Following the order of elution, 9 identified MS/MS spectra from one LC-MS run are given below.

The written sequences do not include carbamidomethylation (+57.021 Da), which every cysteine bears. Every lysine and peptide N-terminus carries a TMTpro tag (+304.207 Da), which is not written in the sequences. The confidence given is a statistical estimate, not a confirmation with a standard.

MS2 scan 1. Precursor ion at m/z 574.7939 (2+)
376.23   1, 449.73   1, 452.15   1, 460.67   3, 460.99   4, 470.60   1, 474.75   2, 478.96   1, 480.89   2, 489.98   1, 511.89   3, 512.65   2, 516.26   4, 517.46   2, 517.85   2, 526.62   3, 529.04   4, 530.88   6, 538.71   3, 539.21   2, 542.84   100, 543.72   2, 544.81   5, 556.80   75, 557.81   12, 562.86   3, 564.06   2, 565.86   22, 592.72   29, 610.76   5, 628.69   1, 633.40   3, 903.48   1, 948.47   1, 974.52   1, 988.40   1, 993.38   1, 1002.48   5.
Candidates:
1) AQEHGM(+15.99)R [strong]
PTMs: oxidation on M6
Calculated mass: 1147.5729 Da
Backbone bonds with an ion: 1 of 6
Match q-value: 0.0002
From protein: Small ribosomal subunit protein uS11 (rpsK, A0A291QDQ8)
Protein positions: 79-85
What each peak is: 565.86 = precursor-H2O²⁺; 516.26 = y4; 633.40 = b3

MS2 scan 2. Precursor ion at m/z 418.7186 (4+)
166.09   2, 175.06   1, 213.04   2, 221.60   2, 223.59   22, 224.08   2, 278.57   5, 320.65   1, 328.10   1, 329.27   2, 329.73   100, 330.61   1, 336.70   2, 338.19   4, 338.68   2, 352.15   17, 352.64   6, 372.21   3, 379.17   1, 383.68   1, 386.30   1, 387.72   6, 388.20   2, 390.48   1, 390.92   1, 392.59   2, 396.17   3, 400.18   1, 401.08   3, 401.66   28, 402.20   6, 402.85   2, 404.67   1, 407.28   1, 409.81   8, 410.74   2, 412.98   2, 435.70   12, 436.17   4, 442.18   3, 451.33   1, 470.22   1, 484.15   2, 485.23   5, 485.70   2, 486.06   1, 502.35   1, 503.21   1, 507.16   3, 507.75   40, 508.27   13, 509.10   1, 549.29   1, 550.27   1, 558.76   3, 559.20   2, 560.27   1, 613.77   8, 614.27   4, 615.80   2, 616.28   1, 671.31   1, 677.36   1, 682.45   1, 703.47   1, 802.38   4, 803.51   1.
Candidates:
1) HNFVPDPDDRR [very strong]
PTMs: only the fixed ones
Calculated mass: 1670.8450 Da
Backbone bonds with an ion: 7 of 10
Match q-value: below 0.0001
From protein: Putative transferase (KY5_0157c, A0A291Q0Z8)
Protein positions: 201-211
What each peak is: 329.73 = y5²⁺; 507.75 = b6²⁺; 401.66 = b4²⁺; 223.59 = y3²⁺; 352.15 = b3²⁺; 435.70 = y7²⁺; 613.77 = b8²⁺; 485.23 = y8²⁺; 802.38 = b4; 442.18 = b1; 558.76 = y9²⁺; 166.09 = y2²⁺; 615.80 = y10²⁺; 803.51 = b4 iso1

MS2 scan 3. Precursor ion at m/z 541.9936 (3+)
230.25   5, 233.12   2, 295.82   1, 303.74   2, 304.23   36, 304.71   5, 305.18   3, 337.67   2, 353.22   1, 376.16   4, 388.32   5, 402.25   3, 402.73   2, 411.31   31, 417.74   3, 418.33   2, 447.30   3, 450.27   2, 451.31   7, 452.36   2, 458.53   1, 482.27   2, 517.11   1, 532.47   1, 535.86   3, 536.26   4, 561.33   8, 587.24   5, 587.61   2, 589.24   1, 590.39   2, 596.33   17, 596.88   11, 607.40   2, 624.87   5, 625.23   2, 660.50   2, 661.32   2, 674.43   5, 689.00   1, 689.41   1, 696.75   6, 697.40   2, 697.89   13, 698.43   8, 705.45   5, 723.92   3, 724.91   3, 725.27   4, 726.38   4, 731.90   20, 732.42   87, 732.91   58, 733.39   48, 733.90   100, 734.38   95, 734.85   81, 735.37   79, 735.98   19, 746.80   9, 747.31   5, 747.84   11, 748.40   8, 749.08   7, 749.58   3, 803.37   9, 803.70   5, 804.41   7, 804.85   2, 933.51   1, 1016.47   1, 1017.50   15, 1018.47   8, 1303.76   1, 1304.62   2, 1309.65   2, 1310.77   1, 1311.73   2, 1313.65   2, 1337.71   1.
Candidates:
1) AANIEVDRK [strong]
PTMs: only the fixed ones
Calculated mass: 1622.9601 Da
Backbone bonds with an ion: 7 of 8
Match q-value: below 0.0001
From protein: Large ribosomal subunit protein bL20 (rplT, A0A291Q4I2)
Protein positions: 85-93
What each peak is: 304.23 = y2²⁺; 411.31 = y4²⁺; 1017.50 = b7; 803.37 = b5; 1018.47 = b7 iso1; 561.33 = b3; 451.31 = y1; 674.43 = b4; 705.45 = y3-NH3; 624.87 = y8²⁺; 587.24 = b8²⁺; 376.16 = b1; 447.30 = b2; 337.67 = b4²⁺; 452.36 = y1 iso1

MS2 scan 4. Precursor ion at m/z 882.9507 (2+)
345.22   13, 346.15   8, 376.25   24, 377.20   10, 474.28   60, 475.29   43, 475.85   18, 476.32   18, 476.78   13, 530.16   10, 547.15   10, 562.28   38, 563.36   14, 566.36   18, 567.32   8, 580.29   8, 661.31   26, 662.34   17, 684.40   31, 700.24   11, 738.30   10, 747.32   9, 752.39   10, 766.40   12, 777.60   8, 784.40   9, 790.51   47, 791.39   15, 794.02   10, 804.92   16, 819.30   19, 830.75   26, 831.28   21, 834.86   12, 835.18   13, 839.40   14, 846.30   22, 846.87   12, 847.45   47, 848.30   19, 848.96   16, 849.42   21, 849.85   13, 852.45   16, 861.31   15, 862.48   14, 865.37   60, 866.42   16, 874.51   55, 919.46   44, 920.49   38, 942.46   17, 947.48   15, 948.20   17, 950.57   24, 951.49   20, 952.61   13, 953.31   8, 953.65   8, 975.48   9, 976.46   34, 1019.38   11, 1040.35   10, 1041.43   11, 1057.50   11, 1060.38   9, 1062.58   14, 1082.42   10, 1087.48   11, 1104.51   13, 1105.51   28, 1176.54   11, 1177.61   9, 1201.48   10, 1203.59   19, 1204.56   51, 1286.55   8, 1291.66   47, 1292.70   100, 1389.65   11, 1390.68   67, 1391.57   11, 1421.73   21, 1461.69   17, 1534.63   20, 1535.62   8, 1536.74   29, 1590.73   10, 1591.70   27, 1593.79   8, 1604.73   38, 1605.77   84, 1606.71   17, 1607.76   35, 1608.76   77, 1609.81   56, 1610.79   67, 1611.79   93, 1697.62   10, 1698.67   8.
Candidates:
1) AGEVEEGTVDEAVR [very strong]
PTMs: only the fixed ones
Calculated mass: 1763.8862 Da
Backbone bonds with an ion: 10 of 13
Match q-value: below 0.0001
From protein: Beta-glucosidase (KY5_2472c, A0A291Q6S7)
Protein positions: 275-288
What each peak is: 474.28 = y4; 790.51 = b5; 1291.66 = b10; 919.46 = b6; 562.28 = b3; 976.46 = b7; 661.31 = b4; 376.25 = b1; 846.30 = y8; 1203.59 = y11; 791.39 = b5 iso1; 563.36 = b3 iso1; 1104.51 = y10; 345.22 = y3; 1389.65 = y13; 1176.54 = b9; 1087.48 = y10-NH3; 1590.73 = b13; 1177.61 = b9 iso1; 975.48 = y9

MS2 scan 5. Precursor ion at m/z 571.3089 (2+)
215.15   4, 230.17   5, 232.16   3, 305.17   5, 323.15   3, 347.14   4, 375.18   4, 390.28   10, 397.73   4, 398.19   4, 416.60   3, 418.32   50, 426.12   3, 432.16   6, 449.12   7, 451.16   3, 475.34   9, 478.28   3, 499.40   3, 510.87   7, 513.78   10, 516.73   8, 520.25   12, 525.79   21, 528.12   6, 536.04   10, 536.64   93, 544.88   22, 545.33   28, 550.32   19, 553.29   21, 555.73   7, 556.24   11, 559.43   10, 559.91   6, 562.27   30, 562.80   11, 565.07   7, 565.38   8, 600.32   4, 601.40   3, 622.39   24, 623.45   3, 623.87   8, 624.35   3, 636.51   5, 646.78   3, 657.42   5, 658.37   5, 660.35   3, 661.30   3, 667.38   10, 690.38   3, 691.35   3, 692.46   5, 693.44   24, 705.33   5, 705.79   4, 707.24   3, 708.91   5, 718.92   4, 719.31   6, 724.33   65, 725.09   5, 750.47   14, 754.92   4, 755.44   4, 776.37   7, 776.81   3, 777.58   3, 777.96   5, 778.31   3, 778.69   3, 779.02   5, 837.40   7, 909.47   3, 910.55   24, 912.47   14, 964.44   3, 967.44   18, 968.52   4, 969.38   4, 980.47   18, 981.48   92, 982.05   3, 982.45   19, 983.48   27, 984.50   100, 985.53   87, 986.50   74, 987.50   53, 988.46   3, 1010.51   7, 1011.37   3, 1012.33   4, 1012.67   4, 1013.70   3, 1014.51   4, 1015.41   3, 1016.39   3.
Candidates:
1) LGFAGCGR [very strong]
PTMs: only the fixed ones
Calculated mass: 1140.6035 Da
Backbone bonds with an ion: 7 of 7
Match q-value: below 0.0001
From protein: Protein export cytoplasm protein SecA ATPase RNA helicase (KY5_6428c, A0A291QIW2)
Protein positions: 253-260
What each peak is: 724.33 = y7; 418.32 = b1; 562.27 = precursor-H2O²⁺; 622.39 = b3; 910.55 = b6; 693.44 = b4; 967.44 = b7; 750.47 = b5; 520.25 = y5; 390.28 = a1; 667.38 = y6; 475.34 = b2; 449.12 = y4; 432.16 = y4-NH3; 375.18 = y3-NH3; 968.52 = b7 iso1; 215.15 = y2-NH3; 232.16 = y2; 623.45 = b3 iso1

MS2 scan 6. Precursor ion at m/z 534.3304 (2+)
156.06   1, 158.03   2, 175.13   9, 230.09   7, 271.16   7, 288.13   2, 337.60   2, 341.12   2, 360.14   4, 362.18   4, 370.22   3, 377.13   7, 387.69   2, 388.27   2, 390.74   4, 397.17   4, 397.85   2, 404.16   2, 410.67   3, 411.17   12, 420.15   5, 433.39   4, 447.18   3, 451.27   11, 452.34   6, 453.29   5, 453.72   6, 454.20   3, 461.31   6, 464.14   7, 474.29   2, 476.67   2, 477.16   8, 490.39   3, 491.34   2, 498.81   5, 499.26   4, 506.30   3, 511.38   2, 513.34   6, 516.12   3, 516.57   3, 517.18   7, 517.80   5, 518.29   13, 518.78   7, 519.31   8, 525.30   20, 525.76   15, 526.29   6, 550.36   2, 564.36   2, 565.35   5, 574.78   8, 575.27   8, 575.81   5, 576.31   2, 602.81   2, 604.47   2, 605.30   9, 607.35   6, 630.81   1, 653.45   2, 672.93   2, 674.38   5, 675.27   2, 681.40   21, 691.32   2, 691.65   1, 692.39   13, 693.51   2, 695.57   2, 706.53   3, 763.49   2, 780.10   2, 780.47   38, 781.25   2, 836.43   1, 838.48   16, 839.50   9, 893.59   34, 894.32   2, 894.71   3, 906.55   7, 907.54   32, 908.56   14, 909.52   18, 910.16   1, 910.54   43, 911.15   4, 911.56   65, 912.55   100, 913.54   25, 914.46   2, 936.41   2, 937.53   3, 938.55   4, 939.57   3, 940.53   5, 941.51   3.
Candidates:
1) GVGYVLR [very strong]
PTMs: only the fixed ones
Calculated mass: 1066.6460 Da
Backbone bonds with an ion: 6 of 6
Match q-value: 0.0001
What each peak is: 780.47 = b5; 893.59 = b6; 681.40 = b4; 525.30 = precursor-H2O²⁺; 518.29 = b3; 175.13 = y1; 271.16 = y2-NH3; 461.31 = b2; 607.35 = y5; 362.18 = b1; 433.39 = a2; 706.53 = y6; 370.22 = y3-NH3; 490.39 = a3; 550.36 = y4

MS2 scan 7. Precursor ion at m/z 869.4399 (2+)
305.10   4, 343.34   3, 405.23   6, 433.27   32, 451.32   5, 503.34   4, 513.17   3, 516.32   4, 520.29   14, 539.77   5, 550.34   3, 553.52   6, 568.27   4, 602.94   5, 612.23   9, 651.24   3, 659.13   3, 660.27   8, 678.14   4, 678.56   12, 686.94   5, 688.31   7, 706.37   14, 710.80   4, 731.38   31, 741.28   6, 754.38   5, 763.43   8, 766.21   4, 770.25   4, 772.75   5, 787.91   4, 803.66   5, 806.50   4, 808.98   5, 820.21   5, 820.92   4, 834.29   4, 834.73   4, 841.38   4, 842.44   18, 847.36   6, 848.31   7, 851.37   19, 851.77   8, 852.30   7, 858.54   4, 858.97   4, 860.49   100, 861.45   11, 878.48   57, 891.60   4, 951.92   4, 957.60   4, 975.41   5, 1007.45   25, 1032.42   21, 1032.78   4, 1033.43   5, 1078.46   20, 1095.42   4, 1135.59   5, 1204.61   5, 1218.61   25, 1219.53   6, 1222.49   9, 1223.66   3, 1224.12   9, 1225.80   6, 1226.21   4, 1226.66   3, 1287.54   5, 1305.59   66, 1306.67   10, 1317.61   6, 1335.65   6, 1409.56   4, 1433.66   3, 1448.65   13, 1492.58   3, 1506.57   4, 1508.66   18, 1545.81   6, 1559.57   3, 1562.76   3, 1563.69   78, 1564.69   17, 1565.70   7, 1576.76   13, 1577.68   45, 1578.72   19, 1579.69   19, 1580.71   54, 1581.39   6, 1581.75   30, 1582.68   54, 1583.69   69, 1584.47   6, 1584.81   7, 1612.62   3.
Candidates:
1) QSWGDEAGSLIDR [very strong]
PTMs: only the fixed ones
Calculated mass: 1736.8654 Da
Backbone bonds with an ion: 12 of 12
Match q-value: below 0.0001
From protein: PhnB protein, putative DNA binding 3-demethylubiquinone-9 3-methyltransferase domain protein (KY5_6155, A0A291QI97)
Protein positions: 110-122
What each peak is: 1563.69 = b12; 1305.59 = y12; 878.48 = b5; 433.27 = b1; 731.38 = y7; 1218.61 = y11; 1007.45 = b6; 1032.42 = y10; 1078.46 = b7; 842.44 = y8-H2O; 1564.69 = b12 iso1; 706.37 = b3; 520.29 = b2; 1448.65 = b11; 1306.67 = y12 iso1; 1222.49 = b9; 763.43 = b4; 660.27 = y6; 688.31 = b3-H2O; 1545.81 = b12-H2O; 1335.65 = b10; 1317.61 = b10-H2O; 405.23 = a1; 1219.53 = y11 iso1; 975.41 = y9; 1135.59 = b8; 1204.61 = b9-H2O; 1287.54 = y12-H2O; 516.32 = y4; 503.34 = b2-NH3; 1223.66 = b9 iso1

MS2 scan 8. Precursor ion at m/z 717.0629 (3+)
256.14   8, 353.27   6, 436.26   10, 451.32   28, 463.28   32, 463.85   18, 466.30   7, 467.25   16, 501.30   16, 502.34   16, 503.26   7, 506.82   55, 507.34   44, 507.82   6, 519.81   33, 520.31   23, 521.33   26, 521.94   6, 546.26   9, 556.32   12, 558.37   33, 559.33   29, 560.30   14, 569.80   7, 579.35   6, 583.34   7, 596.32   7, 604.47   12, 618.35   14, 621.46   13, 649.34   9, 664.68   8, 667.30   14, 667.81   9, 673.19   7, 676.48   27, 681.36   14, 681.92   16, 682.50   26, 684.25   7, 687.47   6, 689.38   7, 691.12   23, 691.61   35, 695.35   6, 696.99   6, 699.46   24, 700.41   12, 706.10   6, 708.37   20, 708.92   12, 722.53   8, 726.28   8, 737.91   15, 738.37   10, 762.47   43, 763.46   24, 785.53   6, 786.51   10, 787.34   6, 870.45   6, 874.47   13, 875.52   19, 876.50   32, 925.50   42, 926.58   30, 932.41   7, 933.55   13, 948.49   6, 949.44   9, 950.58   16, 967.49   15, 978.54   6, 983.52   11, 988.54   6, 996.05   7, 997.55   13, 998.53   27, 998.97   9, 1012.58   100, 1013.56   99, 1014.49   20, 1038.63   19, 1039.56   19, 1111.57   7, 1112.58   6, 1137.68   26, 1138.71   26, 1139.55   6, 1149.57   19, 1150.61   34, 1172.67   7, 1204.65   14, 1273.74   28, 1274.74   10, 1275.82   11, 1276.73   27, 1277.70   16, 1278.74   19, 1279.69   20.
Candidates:
1) VTGAEYLVPAGAHVSFAR [strong]
PTMs: only the fixed ones
Calculated mass: 2148.1652 Da
Backbone bonds with an ion: 6 of 17
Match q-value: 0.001
From protein: Metallo-beta-lactamase family protein (KY5_8079, A0A291QNF4)
Protein positions: 70-87
What each peak is: 1012.58 = y10; 506.82 = y10²⁺; 762.47 = b5; 925.50 = b6; 519.81 = b7²⁺; 926.58 = b6 iso1; 1137.68 = b8; 763.46 = b5 iso1; 1038.63 = b7; 681.92 = b11²⁺; 556.32 = y11²⁺; 1111.57 = y11; 1112.58 = y11 iso1; 579.35 = y5

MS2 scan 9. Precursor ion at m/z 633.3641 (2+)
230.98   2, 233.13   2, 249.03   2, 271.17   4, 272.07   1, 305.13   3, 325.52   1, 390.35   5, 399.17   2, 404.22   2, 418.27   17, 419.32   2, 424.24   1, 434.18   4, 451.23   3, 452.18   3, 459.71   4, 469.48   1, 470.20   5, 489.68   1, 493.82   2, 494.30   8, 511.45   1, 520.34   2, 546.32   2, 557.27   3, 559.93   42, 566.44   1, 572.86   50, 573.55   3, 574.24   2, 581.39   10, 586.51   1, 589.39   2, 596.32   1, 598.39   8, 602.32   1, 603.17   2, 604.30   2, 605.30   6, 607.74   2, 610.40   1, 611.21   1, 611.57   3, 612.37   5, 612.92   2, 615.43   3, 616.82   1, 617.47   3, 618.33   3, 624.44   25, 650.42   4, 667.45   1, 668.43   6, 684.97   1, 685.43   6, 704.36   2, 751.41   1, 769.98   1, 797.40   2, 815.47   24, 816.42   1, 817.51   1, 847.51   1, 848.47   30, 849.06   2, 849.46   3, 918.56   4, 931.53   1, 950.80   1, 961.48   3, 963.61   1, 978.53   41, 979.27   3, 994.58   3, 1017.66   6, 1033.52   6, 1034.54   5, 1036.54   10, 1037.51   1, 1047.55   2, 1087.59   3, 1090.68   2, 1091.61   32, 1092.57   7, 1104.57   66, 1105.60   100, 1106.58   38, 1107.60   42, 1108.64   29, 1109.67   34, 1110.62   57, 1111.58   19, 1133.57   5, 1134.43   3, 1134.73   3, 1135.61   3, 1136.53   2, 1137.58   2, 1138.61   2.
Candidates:
1) LYSFYIR [very strong]
PTMs: only the fixed ones
Calculated mass: 1264.7140 Da
Backbone bonds with an ion: 6 of 6
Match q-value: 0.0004
What each peak is: 978.53 = b5; 1091.61 = b6; 848.47 = y6; 624.44 = precursor-H2O²⁺; 815.47 = b4; 418.27 = b1; 581.39 = b2; 598.39 = y4; 1092.57 = b6 iso1; 668.43 = b3; 685.43 = y5; 390.35 = a1; 434.18 = y3-NH3; 650.42 = b3-H2O; 271.17 = y2-NH3; 451.23 = y3; 797.40 = b4-H2O; 419.32 = b1 iso1; 816.42 = b4 iso1

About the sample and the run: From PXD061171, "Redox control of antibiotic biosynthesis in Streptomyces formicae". Sample source (organism): Streptomyces formicae. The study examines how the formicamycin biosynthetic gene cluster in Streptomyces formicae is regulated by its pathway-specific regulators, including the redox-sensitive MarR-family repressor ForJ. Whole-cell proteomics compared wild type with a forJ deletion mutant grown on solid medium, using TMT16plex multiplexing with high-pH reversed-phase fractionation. Recorded for this sample: material: whole-cell biomass; medium: SFM agar; time: 5 days growth. Digestion: trypsin. These are CID spectra acquired on Orbitrap Eclipse. The fragment scans are low resolution (about ±0.5 m/z).